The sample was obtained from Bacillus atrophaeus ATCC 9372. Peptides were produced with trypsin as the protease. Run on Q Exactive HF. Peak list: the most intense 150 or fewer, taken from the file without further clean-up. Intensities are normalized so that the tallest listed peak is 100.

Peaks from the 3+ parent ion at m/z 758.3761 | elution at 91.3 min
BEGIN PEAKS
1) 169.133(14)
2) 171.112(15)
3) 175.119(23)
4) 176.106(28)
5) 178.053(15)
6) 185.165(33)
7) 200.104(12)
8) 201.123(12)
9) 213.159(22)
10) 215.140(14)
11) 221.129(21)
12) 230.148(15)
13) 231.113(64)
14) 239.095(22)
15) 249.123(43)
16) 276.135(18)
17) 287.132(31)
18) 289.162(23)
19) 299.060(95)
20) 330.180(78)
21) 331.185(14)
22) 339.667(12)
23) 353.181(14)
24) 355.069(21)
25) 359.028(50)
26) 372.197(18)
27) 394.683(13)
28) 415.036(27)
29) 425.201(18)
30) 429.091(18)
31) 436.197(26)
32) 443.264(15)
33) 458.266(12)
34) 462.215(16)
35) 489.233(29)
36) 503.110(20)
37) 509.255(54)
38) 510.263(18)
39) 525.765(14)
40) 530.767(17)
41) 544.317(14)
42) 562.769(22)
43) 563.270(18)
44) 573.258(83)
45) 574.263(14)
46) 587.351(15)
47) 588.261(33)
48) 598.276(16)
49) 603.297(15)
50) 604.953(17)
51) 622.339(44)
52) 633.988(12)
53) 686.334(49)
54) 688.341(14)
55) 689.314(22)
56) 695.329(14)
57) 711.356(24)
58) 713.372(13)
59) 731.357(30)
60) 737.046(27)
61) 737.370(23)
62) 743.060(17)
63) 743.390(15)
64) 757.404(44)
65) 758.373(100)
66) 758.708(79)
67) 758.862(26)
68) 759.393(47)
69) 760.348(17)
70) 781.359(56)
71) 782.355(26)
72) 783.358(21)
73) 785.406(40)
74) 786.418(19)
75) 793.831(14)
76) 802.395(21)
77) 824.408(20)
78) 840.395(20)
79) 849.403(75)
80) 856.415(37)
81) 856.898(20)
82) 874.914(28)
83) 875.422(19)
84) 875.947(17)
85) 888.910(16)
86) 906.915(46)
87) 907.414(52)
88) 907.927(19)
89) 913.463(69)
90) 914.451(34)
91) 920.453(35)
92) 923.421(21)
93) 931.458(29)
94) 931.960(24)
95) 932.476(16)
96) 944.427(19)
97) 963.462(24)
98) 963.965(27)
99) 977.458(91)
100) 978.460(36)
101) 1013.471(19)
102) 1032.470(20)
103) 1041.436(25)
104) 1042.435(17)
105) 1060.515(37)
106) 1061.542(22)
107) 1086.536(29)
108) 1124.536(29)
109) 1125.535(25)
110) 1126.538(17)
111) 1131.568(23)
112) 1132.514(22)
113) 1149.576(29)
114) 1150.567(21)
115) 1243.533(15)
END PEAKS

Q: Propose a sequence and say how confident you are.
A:
1. FTVLTKDDSAAFGAYLHM(ox)GGR (near certain)

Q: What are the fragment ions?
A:
175.119,y(1)
289.162,y(3)
436.197,y(4)
573.258,y(5)
287.132,y(5)++
686.334,y(6)
849.403,y(7)
425.201,y(7)++
920.453,y(8)
977.458,y(9)
489.233,y(9)++
1124.536,y(10)
562.769,y(10)++
906.915,y(17)++
963.462,y(18)++
249.123,b(2)
1149.576,b(11)
372.197,y(4)-CH4SO
509.255,y(5)-CH4SO
622.339,y(6)-CH4SO
785.406,y(7)-CH4SO
913.463,y(9)-CH4SO
931.458,y(18)-CH4SO++
231.113,b(2)-H2O
330.180,b(3)-H2O
443.264,b(4)-H2O
544.317,b(5)-H2O
1060.515,b(10)-H2O
530.767,b(10)-H2O++
1131.568,b(11)-H2O
221.129,a(2)
758.373,parent+++
276.135,int. AFG
331.185,b(3)-H2O isotope
510.263,y(5)-CH4SO isotope
563.270,y(10)++ isotope
574.263,y(5) isotope
758.708,parent+++ isotope
907.414,y(17)++ isotope
931.960,y(18)-CH4SO++ isotope
963.965,y(18)++ isotope
978.460,y(9) isotope
1125.535,y(10) isotope
1126.538,y(10) 2nd isotope

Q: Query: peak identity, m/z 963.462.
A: m/z 963.462 is y(18)++: the last 18 residues (LTKDDSAAFGAYLHMGGR), charge 2+.